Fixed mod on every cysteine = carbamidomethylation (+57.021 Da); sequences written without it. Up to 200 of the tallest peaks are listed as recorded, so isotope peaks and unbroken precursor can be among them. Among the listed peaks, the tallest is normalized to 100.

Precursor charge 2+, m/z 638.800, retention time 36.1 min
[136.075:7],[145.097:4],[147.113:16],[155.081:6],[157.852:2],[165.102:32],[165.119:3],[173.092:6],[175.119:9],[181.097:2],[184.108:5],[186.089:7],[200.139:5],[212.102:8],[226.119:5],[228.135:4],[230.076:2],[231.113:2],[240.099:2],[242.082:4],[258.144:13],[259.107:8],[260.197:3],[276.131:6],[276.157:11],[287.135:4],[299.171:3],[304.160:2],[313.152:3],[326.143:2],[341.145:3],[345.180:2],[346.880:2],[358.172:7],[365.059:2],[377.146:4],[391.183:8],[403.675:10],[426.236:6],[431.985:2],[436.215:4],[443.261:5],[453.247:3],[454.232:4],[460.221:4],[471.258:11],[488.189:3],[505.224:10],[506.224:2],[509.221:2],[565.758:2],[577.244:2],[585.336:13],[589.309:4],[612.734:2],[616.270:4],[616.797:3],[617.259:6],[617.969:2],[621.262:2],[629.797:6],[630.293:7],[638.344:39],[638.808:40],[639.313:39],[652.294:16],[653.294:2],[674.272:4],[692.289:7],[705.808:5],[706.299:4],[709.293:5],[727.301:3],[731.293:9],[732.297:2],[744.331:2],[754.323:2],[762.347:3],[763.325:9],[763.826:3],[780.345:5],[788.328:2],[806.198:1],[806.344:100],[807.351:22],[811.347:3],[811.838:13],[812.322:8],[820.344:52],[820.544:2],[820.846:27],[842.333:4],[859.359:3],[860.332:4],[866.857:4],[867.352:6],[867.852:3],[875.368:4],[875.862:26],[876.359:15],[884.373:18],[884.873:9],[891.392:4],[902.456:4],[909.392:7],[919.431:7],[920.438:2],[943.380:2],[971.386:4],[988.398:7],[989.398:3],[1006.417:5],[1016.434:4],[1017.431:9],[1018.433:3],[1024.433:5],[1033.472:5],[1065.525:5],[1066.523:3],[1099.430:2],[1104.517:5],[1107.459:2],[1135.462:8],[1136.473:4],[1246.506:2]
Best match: ATANLPACSTDR
Chance of being right: 0.99
Bonds covered: 6 of 11
Assigned peaks: {"175.119": "y1", "709.293": "y6", "806.344": "y7", "403.675": "y7^2", "919.431": "y8", "460.221": "y8^2", "1033.472": "y9", "1104.517": "y10", "173.092": "b2", "358.172": "b4", "471.258": "b5", "788.328": "y7-H2O", "155.081": "b2-H2O", "226.119": "b3-H2O", "341.145": "b4-NH3", "453.247": "b5-H2O", "454.232": "b5-NH3", "145.097": "a2", "443.261": "a5", "629.797": "precursor-H2O^2", "630.293": "precursor-NH3^2", "287.135": "internal TAN", "299.171": "internal ANL", "807.351": "y7 M+1", "920.438": "y8 M+1"}
Likely interfering peptide: FQNDRTEDEQFNDEK (3+, m/z 638.94): y1 147.113, y2 276.157, y3 391.183, y4 505.224, y5 652.294, b7 891.392, y7 909.392, b8 1006.417, b9 1135.462

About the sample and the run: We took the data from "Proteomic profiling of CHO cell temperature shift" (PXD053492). organism=Cricetulus griseus. Conditions of this sample: strain: CHO-K1 (monoclonal antibody producing); material: cells; medium: SFM-II; treatment: 37 °C (no shift). The protein sample was treated with trypsin for digestion. Instrument: Orbitrap Eclipse (fragmentation by HCD).